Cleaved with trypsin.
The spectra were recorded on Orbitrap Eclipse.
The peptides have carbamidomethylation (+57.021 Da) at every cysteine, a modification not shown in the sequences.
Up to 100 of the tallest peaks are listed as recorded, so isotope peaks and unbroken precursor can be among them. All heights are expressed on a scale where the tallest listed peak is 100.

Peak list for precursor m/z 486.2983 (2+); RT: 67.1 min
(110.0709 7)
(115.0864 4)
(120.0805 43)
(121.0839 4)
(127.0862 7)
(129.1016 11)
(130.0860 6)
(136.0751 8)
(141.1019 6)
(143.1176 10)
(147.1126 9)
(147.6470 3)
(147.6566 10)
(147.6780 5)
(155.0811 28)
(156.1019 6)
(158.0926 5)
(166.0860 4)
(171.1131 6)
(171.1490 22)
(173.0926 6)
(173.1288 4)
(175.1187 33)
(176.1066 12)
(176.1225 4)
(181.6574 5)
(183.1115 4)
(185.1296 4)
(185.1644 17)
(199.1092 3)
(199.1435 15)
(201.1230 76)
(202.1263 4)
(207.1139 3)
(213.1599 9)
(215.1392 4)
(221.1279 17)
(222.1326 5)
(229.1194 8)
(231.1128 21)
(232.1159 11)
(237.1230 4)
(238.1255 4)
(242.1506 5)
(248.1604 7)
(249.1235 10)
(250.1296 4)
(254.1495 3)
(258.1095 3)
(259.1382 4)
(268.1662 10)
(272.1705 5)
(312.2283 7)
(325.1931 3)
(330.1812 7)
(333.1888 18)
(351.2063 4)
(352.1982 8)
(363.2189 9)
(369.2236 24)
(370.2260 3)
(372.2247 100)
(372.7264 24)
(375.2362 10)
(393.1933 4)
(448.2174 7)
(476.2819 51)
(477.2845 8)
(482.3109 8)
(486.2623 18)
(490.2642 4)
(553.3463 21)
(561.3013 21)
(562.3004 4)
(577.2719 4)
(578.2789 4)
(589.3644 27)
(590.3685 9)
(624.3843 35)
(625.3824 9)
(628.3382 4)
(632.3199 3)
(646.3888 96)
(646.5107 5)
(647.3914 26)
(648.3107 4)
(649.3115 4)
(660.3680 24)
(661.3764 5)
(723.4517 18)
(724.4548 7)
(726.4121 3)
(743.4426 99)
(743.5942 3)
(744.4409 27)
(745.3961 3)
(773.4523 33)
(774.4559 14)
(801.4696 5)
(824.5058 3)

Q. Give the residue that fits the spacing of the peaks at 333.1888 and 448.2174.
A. Observed 115.0286, residue mass 115.0269, matched to aspartate (D).

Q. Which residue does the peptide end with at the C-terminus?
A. That is arginine (R).

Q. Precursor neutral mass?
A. 970.582 Da, found by subtracting 1.00728 from the m/z and multiplying the difference by 2.

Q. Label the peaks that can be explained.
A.
175.1187: y1
333.1888: y3
448.2174: y4
561.3013: y5
660.3680: y6
773.4523: y7
199.1435: b2
312.2283: b3
158.0926: y1-NH3
171.1490: a2
176.1225: y1 M+1
562.3004: y5 M+1
661.3764: y6 M+1
774.4559: y7 M+1

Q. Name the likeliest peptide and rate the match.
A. VVIVLDTGR
Confidence: almost certain, 99%
Looks chimeric with: DIPGLTVTR/2 at m/z 486.28, with b2 229.1194, y3 375.2362, y4 476.2819, y5 589.3644, y6 646.3888, y7 743.4426